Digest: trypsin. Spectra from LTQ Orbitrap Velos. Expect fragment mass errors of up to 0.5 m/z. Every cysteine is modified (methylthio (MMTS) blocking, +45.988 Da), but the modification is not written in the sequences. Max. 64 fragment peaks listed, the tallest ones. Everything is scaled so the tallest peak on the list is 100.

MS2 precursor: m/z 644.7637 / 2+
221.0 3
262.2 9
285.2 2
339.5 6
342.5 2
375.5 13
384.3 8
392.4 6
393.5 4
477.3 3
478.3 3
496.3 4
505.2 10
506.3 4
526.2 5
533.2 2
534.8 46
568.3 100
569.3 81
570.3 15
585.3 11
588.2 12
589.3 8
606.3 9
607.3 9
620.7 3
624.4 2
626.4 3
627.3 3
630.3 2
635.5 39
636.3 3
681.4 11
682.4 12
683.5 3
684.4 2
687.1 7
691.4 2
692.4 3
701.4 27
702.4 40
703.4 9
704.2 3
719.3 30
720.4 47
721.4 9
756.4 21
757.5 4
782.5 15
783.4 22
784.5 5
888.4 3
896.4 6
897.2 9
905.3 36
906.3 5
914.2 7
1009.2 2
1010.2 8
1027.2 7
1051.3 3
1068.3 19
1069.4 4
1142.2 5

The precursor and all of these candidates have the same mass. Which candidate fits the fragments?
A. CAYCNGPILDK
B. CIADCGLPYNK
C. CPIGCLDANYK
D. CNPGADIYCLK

A

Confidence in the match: 0.99
Assigned peaks:
m/z 221.0: b2
m/z 262.2: y2
m/z 384.3: b3
m/z 505.2: a4
m/z 533.2: b4
m/z 534.8: y9++
m/z 568.3: y5-NH3
m/z 585.3: y5
m/z 624.4: y6-H2O
m/z 635.5: precursor-H2O++
m/z 687.1: b6-NH3
m/z 756.4: y7
m/z 757.5: y7 isotope
m/z 888.4: y8-NH3
m/z 896.4: b8-H2O
m/z 897.2: b8-NH3
m/z 905.3: y8
m/z 906.3: y8 isotope
m/z 914.2: b8
m/z 1009.2: b9-H2O
m/z 1010.2: b9-NH3
m/z 1027.2: b9
m/z 1051.3: y9-NH3
m/z 1068.3: y9
m/z 1069.4: y9 isotope
m/z 1142.2: b10